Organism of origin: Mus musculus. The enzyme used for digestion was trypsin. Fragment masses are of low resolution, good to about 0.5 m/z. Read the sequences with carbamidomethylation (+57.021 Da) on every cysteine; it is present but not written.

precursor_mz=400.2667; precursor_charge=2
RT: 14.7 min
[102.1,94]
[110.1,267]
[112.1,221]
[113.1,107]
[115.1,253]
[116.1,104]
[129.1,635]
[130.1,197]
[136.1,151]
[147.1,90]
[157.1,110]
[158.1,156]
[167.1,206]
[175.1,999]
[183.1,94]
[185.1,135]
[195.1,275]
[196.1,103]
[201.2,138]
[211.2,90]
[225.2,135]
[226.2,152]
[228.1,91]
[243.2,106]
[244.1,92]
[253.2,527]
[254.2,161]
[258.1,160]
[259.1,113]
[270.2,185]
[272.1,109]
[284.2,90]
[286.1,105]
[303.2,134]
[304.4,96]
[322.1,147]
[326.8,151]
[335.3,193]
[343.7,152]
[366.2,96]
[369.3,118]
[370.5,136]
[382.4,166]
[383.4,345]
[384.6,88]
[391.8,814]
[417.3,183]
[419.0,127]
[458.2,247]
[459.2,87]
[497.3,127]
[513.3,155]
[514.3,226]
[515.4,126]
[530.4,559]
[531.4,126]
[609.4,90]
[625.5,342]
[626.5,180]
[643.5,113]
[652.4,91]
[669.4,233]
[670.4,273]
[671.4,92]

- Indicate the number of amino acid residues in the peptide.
  The peptide has 7 residues.

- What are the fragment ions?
  175.1 is y1; 303.2 is y2; 530.4 is y5; 643.5 is y6; 270.2 is b2; 497.3 is b5; 625.5 is b6; 157.1 is y1-H2O; 253.2 is b2-NH3; 129.1 is a1; 531.4 is y5 M+1; 626.5 is b6 M+1

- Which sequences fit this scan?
  RLGLGKR
Assignment confidence: 90%